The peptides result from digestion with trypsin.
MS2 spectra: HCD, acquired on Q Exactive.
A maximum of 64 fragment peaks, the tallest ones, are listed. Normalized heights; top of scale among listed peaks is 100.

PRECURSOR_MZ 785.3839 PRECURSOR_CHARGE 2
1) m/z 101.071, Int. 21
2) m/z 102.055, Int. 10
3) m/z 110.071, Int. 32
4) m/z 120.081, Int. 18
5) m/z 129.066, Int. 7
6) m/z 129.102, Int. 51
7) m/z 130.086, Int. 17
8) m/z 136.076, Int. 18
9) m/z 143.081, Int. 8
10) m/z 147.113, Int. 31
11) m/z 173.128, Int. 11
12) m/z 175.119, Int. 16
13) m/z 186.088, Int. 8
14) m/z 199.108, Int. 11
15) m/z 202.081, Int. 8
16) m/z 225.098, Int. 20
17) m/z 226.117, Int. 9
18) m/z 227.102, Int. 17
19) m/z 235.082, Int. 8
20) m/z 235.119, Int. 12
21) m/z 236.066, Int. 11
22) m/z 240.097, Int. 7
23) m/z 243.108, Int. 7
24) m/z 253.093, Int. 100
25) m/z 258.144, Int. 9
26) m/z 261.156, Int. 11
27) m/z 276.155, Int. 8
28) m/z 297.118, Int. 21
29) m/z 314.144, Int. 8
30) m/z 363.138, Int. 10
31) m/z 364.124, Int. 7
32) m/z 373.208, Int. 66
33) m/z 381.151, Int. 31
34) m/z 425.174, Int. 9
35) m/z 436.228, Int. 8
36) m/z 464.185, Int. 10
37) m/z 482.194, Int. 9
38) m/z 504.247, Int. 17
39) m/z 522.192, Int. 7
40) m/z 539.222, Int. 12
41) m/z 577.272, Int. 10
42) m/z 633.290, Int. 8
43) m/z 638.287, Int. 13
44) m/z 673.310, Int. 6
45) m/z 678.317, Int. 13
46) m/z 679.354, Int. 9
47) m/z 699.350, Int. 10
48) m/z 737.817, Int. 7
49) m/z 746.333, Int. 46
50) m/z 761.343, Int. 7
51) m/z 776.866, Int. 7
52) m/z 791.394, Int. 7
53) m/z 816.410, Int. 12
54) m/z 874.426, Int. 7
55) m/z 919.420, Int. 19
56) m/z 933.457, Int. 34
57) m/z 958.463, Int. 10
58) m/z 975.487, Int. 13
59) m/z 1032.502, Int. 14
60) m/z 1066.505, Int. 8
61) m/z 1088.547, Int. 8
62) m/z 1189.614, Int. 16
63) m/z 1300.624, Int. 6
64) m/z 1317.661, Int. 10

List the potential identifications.
#1 DHQTLTIQEMPEK, near certain, 99%

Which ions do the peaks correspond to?
Q immonium at 101.071; E immonium at 102.055; H immonium at 110.071; y1-H2O at 129.102; y1-NH3 at 130.086; y1 at 147.113; int PE-CO at 199.108; a2 at 225.098; int PE at 227.102; b2-H2O at 235.082; b2 at 253.093; y2-H2O at 258.144; y2 at 276.155; b3-H2O at 363.138; b3-NH3 at 364.124; y3 at 373.208; b3 at 381.151; b4-H2O at 464.185; b4 at 482.194; y4 at 504.247; b5-H2O at 577.272; y5 at 633.290; b6-H2O at 678.317; y6 at 761.343; precursor-NH3++ at 776.866; b7-H2O at 791.394; y7 at 874.426; y8-NH3 at 958.463; y8 at 975.487; b9 at 1066.505; y9 at 1088.547; y10 at 1189.614; y11-NH3 at 1300.624; y11 at 1317.661

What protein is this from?
DNA replication licensing factor Mcm3 (Mcm3, Q9XYU1), residues 192 to 204.